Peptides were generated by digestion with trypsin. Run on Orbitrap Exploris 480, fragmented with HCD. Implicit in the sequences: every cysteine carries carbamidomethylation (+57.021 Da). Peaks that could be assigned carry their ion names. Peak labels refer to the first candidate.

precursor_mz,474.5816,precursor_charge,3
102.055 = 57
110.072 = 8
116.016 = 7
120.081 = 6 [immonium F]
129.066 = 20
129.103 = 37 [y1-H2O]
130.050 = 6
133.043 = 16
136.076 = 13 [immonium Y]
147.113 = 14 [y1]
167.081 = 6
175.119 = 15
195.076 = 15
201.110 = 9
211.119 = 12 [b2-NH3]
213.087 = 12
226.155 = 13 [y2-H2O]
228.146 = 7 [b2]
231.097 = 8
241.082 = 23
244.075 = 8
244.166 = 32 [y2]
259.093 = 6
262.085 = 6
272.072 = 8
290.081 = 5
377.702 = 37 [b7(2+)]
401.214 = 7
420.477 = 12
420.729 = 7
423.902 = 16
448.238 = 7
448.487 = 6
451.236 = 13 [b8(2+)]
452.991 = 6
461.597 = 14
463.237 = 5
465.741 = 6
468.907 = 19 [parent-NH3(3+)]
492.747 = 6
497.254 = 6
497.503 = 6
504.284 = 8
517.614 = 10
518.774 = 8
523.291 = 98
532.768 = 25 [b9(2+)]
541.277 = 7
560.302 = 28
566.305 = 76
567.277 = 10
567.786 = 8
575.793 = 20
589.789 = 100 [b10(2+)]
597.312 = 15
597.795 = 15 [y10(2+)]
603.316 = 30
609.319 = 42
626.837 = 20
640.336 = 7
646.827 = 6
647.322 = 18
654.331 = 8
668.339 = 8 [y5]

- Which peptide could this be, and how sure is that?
  ARPSRADFYNPK 0.99